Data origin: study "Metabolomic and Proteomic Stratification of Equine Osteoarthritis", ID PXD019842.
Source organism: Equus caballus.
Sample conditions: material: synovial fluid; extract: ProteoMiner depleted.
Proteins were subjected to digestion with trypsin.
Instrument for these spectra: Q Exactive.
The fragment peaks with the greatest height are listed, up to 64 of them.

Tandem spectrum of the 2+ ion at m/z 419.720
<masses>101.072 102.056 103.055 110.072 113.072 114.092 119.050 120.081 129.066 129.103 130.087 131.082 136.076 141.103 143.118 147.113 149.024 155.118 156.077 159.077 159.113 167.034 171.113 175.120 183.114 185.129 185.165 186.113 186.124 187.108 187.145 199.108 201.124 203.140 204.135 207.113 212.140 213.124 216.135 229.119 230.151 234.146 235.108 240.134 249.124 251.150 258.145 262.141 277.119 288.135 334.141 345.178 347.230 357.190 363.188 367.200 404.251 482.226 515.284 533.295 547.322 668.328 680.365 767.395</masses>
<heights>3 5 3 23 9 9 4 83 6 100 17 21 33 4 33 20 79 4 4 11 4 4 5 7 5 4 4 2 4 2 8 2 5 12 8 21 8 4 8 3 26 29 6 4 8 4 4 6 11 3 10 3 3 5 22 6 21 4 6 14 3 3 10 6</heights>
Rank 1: ASFEGISK
ID confidence: very high
From protein: Xaa-Pro dipeptidase (PEPD, A0A9L0RR29); Location: 161-168; Precursor neutral mass: 837.425 Da
Annotated peaks:
129.103  y1-H2O
120.081  immonium F
234.146  y2
131.082  a2
404.251  y4
147.113  y1
130.087  y1-NH3
533.295  y5
159.077  b2
334.141  int FEG
680.365  y6
216.135  y2-H2O
767.395  y7
515.284  y5-H2O
102.056  immonium E
258.145  y5-H2O 2+
347.230  y3
288.135  b3-H2O